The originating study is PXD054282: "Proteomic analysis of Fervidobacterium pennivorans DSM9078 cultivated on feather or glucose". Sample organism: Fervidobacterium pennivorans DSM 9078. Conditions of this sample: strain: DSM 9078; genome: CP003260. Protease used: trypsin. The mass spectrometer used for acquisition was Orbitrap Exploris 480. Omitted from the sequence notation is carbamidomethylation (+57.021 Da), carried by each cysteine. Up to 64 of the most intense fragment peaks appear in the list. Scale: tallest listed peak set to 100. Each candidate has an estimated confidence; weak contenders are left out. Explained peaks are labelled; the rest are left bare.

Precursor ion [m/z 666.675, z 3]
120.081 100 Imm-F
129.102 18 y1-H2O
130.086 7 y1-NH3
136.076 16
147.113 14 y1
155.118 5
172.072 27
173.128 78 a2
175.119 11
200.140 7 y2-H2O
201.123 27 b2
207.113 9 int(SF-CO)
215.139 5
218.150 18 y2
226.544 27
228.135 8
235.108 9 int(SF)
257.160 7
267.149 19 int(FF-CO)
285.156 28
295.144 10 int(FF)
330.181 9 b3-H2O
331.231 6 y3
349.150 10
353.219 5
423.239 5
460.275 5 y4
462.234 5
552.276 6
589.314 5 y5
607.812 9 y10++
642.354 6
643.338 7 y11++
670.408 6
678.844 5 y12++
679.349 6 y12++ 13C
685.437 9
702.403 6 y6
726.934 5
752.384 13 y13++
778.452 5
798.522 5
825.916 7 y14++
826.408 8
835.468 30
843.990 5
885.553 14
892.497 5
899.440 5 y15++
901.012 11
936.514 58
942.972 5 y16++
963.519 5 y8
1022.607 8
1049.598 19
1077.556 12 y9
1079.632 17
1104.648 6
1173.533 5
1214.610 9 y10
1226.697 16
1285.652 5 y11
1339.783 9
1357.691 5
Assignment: LSFFFAAHNNFLEEIAK
Probability: 0.99
PTMs: none
Monoisotopic mass: 1997.0047 Da
Bond coverage: 15 of 16
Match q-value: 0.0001
From protein: methylmalonyl-CoA mutase (Ferpe_2025, H9UEX9)
Protein's organism: Fervidobacterium pennivorans
Residues whose order the peaks leave open: N10-F11
Apparently also in the isolation window: GNLLTGIIEFTR (2+, m/z 667.38): b2 172.072, y1 175.119, b3 285.156, y4 552.276, y7 835.468, y8 936.514, y9 1049.598